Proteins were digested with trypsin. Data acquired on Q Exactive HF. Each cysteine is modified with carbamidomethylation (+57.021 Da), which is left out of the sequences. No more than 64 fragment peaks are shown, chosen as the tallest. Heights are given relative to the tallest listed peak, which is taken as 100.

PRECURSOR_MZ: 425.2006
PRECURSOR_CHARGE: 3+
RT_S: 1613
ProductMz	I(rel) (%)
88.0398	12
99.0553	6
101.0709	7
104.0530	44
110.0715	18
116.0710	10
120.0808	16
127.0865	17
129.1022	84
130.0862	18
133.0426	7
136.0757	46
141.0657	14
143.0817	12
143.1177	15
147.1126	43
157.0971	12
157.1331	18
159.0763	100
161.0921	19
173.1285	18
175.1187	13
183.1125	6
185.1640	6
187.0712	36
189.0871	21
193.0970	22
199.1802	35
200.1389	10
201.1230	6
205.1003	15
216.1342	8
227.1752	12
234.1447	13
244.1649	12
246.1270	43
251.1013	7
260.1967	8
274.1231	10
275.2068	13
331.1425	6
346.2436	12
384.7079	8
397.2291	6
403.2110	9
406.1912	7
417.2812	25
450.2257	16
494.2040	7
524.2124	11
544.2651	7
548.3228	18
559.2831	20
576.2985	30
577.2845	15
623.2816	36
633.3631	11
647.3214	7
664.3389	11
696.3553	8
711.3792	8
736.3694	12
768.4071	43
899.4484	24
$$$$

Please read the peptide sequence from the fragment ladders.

Precursor: m/z 425.2006; charge: 3+; neutral mass: 1272.580 Da.

y ions, from the C-terminus, starting at water plus a proton (19.018):
y1 147.1126: +128.0948 = K
y2 275.2068: +128.0942 = K
y3 346.2436: +71.0368 = A
y4 417.2812: +71.0376 = A
y5 548.3228: +131.0416 = M
y6 711.3792: +163.0564 = Y
y7 768.4071: +57.0279 = G
y8 899.4484: +131.0413 = M
Beyond the last y ion, up to the whole peptide (MH+): 374.14 = a gap, not read here

Combined: (374.14 Da)MGYMAAKK. These steps give only the mass of each gap.

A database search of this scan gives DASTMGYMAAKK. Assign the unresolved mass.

374.14 = DAST (calculated 374.144)
The whole peptide comes to 1272.584 Da, against 1272.580 measured.

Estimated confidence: confident, 99%
Explained peaks:
88.04: a1
104.05: M immonium
129.10: y1-H2O
130.09: y1-NH3
136.08: Y immonium
147.11: y1
159.08: a2
187.07: b2
274.12: internal-MAA
275.21: y2
346.24: y3
384.71: y7^2
417.28: y4
450.23: y8^2
544.27: y10^2
548.32: y5
711.38: y6
768.41: y7
899.45: y8